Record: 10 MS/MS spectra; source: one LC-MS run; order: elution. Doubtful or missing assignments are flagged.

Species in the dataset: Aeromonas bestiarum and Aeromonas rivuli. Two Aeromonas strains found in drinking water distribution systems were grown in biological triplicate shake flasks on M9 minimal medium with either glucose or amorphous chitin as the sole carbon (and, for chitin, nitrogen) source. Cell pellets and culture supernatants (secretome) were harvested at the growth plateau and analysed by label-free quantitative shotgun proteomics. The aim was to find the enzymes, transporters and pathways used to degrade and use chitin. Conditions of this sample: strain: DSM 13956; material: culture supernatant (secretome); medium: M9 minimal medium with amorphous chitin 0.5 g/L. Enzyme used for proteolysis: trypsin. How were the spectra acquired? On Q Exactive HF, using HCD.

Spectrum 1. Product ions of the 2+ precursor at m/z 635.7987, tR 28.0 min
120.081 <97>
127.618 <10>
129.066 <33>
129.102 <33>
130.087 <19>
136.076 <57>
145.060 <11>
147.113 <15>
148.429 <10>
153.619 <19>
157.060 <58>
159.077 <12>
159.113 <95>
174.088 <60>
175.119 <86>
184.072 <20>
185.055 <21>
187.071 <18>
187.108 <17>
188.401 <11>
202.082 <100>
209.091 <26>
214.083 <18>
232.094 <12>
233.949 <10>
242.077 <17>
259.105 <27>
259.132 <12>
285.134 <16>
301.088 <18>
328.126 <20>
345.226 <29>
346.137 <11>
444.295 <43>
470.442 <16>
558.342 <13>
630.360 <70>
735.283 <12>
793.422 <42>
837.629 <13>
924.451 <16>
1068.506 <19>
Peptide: NSGSMYGEVGLR with an M+1 precursor - 99%
Matched intensity: 56%
Measured neutral mass: 1269.583 Da (M+1 peak)
Assignments:
136.08 → imm(Y)
145.06 → int. SG
159.08 → int. GE-CO
174.09 → a2
175.12 → y1
184.07 → b2-H2O
185.06 → b2-NH3
187.07 → int. GE
202.08 → b2
214.08 → int. SGS-H2O
232.09 → int. SGS
242.08 → b3-NH3
259.11 → b3
328.13 → b4-H2O
345.23 → y3
346.14 → b4
444.30 → y4
630.36 → y6
793.42 → y7
924.45 → y8
1068.51 → y10

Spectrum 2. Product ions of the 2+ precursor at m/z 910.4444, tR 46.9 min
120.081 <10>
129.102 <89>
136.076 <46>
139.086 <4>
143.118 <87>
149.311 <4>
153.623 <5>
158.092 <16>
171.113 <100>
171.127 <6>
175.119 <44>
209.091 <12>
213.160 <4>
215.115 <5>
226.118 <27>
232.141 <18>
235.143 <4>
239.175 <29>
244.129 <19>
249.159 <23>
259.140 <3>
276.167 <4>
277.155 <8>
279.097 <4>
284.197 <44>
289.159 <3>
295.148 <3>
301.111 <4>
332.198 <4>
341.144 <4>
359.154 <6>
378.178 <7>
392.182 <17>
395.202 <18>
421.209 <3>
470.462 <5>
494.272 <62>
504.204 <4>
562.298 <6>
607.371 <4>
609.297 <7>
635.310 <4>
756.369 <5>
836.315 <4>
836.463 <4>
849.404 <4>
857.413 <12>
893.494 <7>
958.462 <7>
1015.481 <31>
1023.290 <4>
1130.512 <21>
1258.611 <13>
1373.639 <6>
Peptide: AVIYDKDGTTFDVYGR - 99%
Mass error: -2.5 ppm
Matched intensity: 71%
Measured neutral mass: 1818.874 Da
Assignments:
120.08 → imm(F)
136.08 → imm(Y)
143.12 → a2
158.09 → y1-NH3
171.11 → b2
175.12 → y1
213.16 → int. VI
215.12 → y2-NH3
232.14 → y2
244.13 → int. DK
249.16 → int. IY-CO
277.16 → int. IY
279.10 → int. YD
284.20 → b3
359.15 → int. DKD
378.18 → y3-NH3
392.18 → int. IYD
395.20 → y3
494.27 → y4
609.30 → y5
756.37 → y6
857.41 → y7
958.46 → y8
1015.48 → y9
1130.51 → y10
1258.61 → y11
1373.64 → y12

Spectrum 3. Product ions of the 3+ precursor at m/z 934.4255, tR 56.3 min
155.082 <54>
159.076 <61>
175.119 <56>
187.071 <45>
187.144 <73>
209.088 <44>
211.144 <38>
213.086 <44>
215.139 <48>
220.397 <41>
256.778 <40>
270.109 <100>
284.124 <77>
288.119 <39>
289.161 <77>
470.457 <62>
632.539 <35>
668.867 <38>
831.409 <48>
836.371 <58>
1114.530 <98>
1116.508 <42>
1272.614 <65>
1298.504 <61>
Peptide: EGTPDREEDGETIVGTPGEWEQVNR with an M+1 precursor - 90%
Matched intensity: 70%
Measured neutral mass: 2800.255 Da (M+1 peak)
Assignments:
155.08 → int. PG
159.08 → a2
175.12 → y1
187.07 → b2
187.14 → int. TI-CO
213.09 → int. PD
215.14 → int. TI
270.11 → b3-H2O
284.12 → int. PGE
288.12 → b3
289.16 → y2
831.41 → y6
1114.53 → y9
1272.61 → y11
1298.50 → b12-H2O

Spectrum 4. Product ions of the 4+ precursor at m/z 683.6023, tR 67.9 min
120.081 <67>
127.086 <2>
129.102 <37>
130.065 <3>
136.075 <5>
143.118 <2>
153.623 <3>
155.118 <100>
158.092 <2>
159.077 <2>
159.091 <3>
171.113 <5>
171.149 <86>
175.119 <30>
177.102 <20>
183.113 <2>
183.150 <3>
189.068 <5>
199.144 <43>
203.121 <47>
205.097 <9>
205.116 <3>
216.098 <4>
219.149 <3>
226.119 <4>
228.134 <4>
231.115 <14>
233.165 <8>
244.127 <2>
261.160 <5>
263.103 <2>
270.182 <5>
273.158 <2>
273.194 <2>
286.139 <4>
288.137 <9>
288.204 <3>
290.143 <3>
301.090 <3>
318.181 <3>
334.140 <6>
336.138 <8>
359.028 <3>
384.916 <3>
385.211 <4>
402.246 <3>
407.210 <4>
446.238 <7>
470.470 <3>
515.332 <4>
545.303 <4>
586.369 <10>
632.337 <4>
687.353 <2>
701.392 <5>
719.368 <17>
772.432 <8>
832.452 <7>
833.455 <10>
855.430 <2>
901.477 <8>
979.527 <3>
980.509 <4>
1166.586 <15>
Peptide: VMGFIGGTSDRPAPISDKEADAILNR with an M+1 precursor - 90%
Matched intensity: 32%
Measured neutral mass: 2730.380 Da (M+1 peak)
Assignments:
120.08 → imm(F)
158.09 → y1-NH3
175.12 → y1
203.12 → a2
216.10 → int. GGT
228.13 → int. IGG
231.12 → b2
288.14 → b3
318.18 → int. GFI
336.14 → int. MGF
402.25 → y3
515.33 → y4
586.37 → y5
701.39 → y6
772.43 → y7
901.48 → y8

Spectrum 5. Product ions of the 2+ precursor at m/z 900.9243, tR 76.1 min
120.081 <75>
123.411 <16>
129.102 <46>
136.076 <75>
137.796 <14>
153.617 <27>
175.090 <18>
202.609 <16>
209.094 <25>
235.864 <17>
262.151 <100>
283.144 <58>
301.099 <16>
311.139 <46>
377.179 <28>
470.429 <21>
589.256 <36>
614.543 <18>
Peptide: YFVEN[Deamidated]GVGFVVPDDSR - 45%; or something else - 55%
Measured neutral mass: 1799.834 Da
Assignments:
120.08 → imm(F)
136.08 → imm(Y)
262.15 → y2
283.14 → a2
311.14 → b2
377.18 → y3
589.26 → y5

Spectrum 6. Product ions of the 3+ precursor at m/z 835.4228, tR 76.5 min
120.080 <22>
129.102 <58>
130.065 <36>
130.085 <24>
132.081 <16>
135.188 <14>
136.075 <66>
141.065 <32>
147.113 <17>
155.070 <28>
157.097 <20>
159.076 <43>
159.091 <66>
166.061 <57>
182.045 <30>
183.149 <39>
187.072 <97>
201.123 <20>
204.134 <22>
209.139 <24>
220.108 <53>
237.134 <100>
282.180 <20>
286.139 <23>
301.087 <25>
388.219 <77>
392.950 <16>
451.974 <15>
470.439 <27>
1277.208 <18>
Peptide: GEVYDIAYLGGHSVYHIQLPSGK with an M+1 precursor - 55%; or VHQGVVENNDFYMKGAAGNLRGK - 10%; or GEVYDIAYLGGHSVYHIQ[Deamidated]LPSGK - 5%; or something else - 30%
Measured neutral mass: 2503.247 Da (M+1 peak)
Assignments (best match):
129.10 → y1-H2O
130.09 → y1-NH3
136.08 → imm(Y)
147.11 → y1
159.08 → a2
187.07 → b2
204.13 → y2
286.14 → b3
388.22 → y4

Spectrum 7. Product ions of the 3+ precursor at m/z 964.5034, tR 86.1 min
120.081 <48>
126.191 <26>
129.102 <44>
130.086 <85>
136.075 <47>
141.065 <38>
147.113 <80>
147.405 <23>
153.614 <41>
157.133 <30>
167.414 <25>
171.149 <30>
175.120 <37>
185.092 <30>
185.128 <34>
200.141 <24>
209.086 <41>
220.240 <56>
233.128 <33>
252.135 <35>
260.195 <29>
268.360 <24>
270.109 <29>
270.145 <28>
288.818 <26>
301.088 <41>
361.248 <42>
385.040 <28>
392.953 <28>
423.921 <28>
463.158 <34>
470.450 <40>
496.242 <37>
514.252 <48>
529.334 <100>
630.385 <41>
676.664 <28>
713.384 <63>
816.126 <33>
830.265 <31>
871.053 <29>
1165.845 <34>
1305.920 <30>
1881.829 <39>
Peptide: LAAETNIPVTTDVVVGTEFSESTPATIK with an M+1 precursor - 90%
Matched intensity: 42%
Source protein: Phosphoglycerate kinase (pgk, A0AAP4N921)
Measured neutral mass: 2890.488 Da (M+1 peak)
Assignments:
120.08 → imm(F)
129.10 → y1-H2O
130.09 → y1-NH3
147.11 → y1
157.13 → a2
185.13 → b2
252.14 → int. TPA-H2O
260.20 → y2
270.15 → int. TPA
361.25 → y3
514.25 → int. PVTTD
529.33 → y5
630.39 → y6
713.38 → b7

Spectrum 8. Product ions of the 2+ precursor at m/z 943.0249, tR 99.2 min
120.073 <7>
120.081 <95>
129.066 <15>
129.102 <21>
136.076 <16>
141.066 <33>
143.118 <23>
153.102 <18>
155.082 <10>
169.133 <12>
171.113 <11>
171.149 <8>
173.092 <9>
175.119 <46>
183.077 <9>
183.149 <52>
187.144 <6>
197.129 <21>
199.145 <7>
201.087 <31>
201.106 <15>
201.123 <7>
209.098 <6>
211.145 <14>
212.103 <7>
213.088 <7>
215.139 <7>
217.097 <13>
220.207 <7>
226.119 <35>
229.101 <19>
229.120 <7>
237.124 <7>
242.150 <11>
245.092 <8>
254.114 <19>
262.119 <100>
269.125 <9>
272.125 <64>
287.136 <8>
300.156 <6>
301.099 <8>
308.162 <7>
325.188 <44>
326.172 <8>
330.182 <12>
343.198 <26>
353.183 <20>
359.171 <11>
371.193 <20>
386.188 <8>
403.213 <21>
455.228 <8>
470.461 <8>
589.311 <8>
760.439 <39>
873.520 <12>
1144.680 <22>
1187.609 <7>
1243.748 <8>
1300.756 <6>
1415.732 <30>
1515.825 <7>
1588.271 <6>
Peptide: EAAVVN[Deamidated]GVGTLLPVFIER - 90%
Mass error: -0.2 ppm
Matched intensity: 38%
Source protein: 4-aminobutyrate--2-oxoglutarate transaminase (gabT, A0ABT7PWD5)
Measured neutral mass: 1884.035 Da
Assignments:
120.08 → imm(F)
173.09 → a2
175.12 → y1
183.08 → b2-H2O
201.09 → b2
242.15 → int. AAV
254.11 → b3-H2O
272.13 → b3
287.14 → y2-NH3
343.20 → a4
353.18 → b4-H2O
371.19 → b4
760.44 → y6
873.52 → y7
1144.68 → y10
1243.75 → y11
1300.76 → y12

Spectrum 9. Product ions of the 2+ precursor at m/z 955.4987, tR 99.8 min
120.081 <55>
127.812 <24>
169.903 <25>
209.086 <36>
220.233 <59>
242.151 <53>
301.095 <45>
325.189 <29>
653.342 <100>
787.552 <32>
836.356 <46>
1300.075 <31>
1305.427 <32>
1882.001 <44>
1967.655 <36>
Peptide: GALLFTPLGGVDDPAFYR with an M+1 precursor - 60%; or something else - 40%
Measured neutral mass: 1908.983 Da (M+1 peak)
Assignments:
120.08 → imm(F)
242.15 → b3
325.19 → int. PLGG
653.34 → y5

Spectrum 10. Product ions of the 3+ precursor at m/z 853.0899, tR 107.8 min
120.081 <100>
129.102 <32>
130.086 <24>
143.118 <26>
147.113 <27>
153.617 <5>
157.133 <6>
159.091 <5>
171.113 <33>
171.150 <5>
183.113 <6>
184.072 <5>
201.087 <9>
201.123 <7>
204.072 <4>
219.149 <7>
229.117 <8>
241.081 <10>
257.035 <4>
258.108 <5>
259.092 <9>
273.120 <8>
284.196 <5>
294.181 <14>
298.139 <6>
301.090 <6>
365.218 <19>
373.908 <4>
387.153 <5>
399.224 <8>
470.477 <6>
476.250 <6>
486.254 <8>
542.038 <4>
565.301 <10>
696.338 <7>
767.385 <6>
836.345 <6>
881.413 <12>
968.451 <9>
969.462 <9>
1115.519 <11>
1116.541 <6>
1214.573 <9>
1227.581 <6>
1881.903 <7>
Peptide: VAIDSLNQQEEVVFSNAM[Oxidation]AEAFK with an M+1 precursor - 85%; or something else - 15%
Matched intensity: 72%
Source protein: 30S ribosomal protein S1 (rpsA, A0AAP4N010)
Measured neutral mass: 2556.248 Da (M+1 peak)
Assignments:
120.08 → imm(F)
129.10 → y1-H2O
130.09 → y1-NH3
143.12 → a2
147.11 → y1
171.11 → b2
183.11 → y3²⁺
201.09 → int. AE
201.12 → int. SL
229.12 → int. ID
241.08 → int. EE-H2O
258.11 → int. QE
259.09 → int. EE
273.12 → int. SNA
284.20 → b3
294.18 → y2
365.22 → y3
387.15 → int. QEE
399.22 → b4
476.25 → y4-H2O
486.25 → b5
565.30 → y5
1227.58 → b11